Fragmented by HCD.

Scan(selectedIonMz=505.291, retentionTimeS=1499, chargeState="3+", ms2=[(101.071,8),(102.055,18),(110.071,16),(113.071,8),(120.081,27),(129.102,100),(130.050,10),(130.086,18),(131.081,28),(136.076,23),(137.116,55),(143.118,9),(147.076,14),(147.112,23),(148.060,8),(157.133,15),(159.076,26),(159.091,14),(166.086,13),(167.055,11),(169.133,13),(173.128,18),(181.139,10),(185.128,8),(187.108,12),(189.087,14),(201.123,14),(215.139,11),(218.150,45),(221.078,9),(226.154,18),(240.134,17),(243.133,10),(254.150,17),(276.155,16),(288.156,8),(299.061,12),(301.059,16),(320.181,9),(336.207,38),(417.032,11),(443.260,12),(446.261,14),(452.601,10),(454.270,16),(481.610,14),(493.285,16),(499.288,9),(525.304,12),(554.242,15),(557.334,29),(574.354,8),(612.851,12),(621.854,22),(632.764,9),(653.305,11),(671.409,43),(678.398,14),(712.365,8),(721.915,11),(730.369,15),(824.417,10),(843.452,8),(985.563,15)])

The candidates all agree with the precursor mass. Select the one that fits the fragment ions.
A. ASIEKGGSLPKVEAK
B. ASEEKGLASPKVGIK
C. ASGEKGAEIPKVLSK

The peptide is ASIEKGGSLPKVEAK (A). Ion types: b and y; matched: 15 for A, 4 for B and 4 for C.

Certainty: 99%
Fragment assignments: 147.112 is y1 | 218.150 is y2 | 446.261 is y4 | 574.354 is y5 | 671.409 is y6 | 336.207 is y6 2+ | 985.563 is y10 | 493.285 is y10 2+ | 557.334 is y11 2+ | 621.854 is y12 2+ | 678.398 is y13 2+ | 452.601 is y13 3+ | 721.915 is y14 2+ | 481.610 is y14 3+ | 159.076 is b2 | 730.369 is b8 | 843.452 is b9 | 129.102 is y1-H2O | 130.086 is y1-NH3 | 201.123 is y2-NH3 | 612.851 is y12-H2O 2+ | 254.150 is b3-H2O | 712.365 is b8-H2O | 131.081 is a2 | 499.288 is parent-H2O 3+ | 525.304 is int PKVEA | 102.055 is E immonium